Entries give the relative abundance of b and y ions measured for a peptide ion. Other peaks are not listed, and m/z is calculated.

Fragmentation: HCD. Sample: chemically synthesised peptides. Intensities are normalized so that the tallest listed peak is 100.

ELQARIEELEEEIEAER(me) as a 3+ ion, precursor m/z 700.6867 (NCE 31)
189.13:19% y1; 243.13:26% b2
316.17:6% y5++; 318.18:14% y2
371.19:2% b3; 389.21:50% y3
420.73:1% b7++; 485.25:19% b8++
518.26:100% y4; 541.80:7% b9++
598.33:8% b5; 606.32:11% b10++
631.34:83% y5; 670.84:10% b11++
711.41:6% b6; 735.36:5% b12++
760.38:59% y6; 829.92:4% y13++
840.46:25% b7; 856.42:8% b14++
865.43:25% y14++; 889.43:77% y7
929.46:52% y15++; 969.50:72% b8
1018.47:35% y8; 1082.58:39% b9
1131.55:5% y9; 1211.63:30% b10
1260.60:2% y10; 1340.67:11% b11
1469.71:14% b12

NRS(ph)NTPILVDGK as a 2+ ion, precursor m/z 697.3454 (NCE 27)
147.11:23% y1; 204.13:100% y2
271.15:12% b2; 319.16:88% y3
418.23:48% y4; 432.19:5% b7++
438.15:7% b3; 488.73:13% b8++
531.31:43% y5; 640.32:16% y11++
653.24:21% b5; 741.45:34% y7
863.38:47% b7; 956.54:13% y9
976.46:51% b8; 1075.53:56% b9
1123.54:5% y10; 1190.56:48% b10
1247.58:7% b11

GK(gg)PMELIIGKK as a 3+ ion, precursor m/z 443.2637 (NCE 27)
147.11:11% y1; 223.16:6% y4++
275.21:4% y2; 279.70:8% y5++
300.17:17% b2; 329.15:4% b5++
332.23:25% y3; 336.24:3% y6++
385.70:4% b6++; 400.77:2% y7++
445.31:62% y4; 514.81:100% y9++
528.26:6% b4; 558.40:31% y5
635.88:2% y10++; 657.30:24% b5
671.48:12% y6; 770.39:34% b6
800.52:18% y7; 883.47:8% b7
931.56:8% y8; 1028.62:3% y9

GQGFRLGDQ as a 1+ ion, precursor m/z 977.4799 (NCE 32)
147.08:1% y1; 186.09:3% b2
243.11:4% b3; 390.18:2% b4
432.21:3% y4; 546.28:11% b5
588.31:2% y5; 659.36:2% b6
716.38:2% b7; 792.40:2% y7
831.41:100% b8

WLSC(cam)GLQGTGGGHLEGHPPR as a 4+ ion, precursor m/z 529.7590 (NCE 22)
272.17:28% y2; 282.16:2% y5++
300.17:19% b2; 369.22:8% y3
371.86:2% y11+++; 387.20:2% b3
405.54:9% y12+++; 424.55:14% y13+++
467.23:19% y14+++; 500.26:2% y9++
523.93:9% y16+++; 528.77:10% y10++
557.28:48% y11++; 577.28:11% y17+++
583.27:2% b17+++; 604.25:16% b5
606.29:95% y18+++; 607.80:20% y12++
636.32:100% y13++; 643.98:16% y19+++
692.35:8% y6; 700.34:28% y14++
717.34:14% b6; 785.40:14% y16++
845.40:3% b7; 902.42:5% b8

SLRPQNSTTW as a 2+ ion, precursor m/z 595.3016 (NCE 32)
201.12:11% b2; 205.10:100% y1
306.14:83% y2; 357.22:67% b3
392.21:6% b7++; 582.34:22% b5
696.38:39% b6; 783.41:33% b7
833.38:17% y7; 884.46:67% b8
985.51:67% b9; 989.48:11% y8

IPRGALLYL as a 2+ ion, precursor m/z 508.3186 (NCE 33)
132.10:19% y1; 295.17:36% y2
304.70:2% b6++; 367.25:2% b3
495.30:7% b5; 608.39:49% b6
721.47:100% b7; 884.54:22% b8
902.55:6% y8

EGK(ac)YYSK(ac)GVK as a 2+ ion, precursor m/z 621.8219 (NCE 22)
147.11:28% y1; 246.18:3% y2
303.20:23% y3; 357.18:37% b3
443.74:2% y7++; 473.31:12% y4
520.24:8% b4; 528.79:33% y8++
557.30:7% y9++; 560.34:80% y5
683.30:4% b5; 723.40:100% y6
886.47:93% y7; 940.44:1% b7
1056.57:2% y8; 1096.53:4% b9

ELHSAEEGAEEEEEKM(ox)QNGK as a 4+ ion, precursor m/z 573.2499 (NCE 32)
147.11:17% y1; 204.13:37% y2
243.13:2% b2; 318.18:12% y3
361.19:11% y6++; 380.19:31% b3
398.68:11% b7++; 413.18:2% y10+++
425.71:5% y7++; 427.19:10% b8++
446.24:10% y4; 462.71:2% b9++
467.22:18% b4; 479.88:4% y12+++
490.23:19% y8++; 538.26:29% b5
554.75:39% y9++; 593.27:21% y5
619.27:92% y10++; 667.30:82% b6
683.79:100% y11++; 719.31:40% y12++
721.37:19% y6; 747.82:93% y13++
796.35:23% b7; 812.34:23% y14++
850.41:15% y7; 853.37:43% b8
924.41:14% b9; 979.45:5% y8

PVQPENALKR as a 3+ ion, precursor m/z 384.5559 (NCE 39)
175.12:100% y1; 197.13:40% b2
303.21:41% y2; 325.19:47% b3
416.30:38% y3; 422.24:10% b4
487.34:41% y4; 601.38:46% y5
730.42:37% y6; 827.47:40% y7

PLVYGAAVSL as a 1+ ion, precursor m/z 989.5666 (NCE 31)
211.14:74% b2; 219.13:4% y2
310.21:91% b3; 318.20:3% y3
473.28:24% b4; 517.30:2% y6
530.30:22% b5; 601.33:53% b6
672.37:100% b7; 680.36:7% y7
771.44:26% b8; 779.43:2% y8
858.47:6% b9

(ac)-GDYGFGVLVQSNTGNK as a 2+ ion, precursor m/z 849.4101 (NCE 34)
147.11:7% y1; 215.07:4% b2
261.16:5% y2; 318.18:8% y3
378.13:49% b3; 419.22:13% y4
435.15:100% b4; 533.27:12% y5
582.22:28% b5; 620.30:29% y6
639.24:48% b6; 738.31:15% b7
748.36:27% y7; 847.43:31% y8
851.39:3% b8; 960.51:49% y9
1059.58:7% y10; 1116.60:25% y11
1263.67:5% y12; 1320.69:5% y13

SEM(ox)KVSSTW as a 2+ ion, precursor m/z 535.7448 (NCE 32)
205.10:100% y1; 217.08:31% b2
306.14:36% y2; 364.12:12% b3
393.18:2% y3; 480.21:2% y4
492.21:11% b4; 591.28:24% b5
678.31:16% b6; 707.37:14% y6
765.34:8% b7; 854.41:23% y7
866.39:12% b8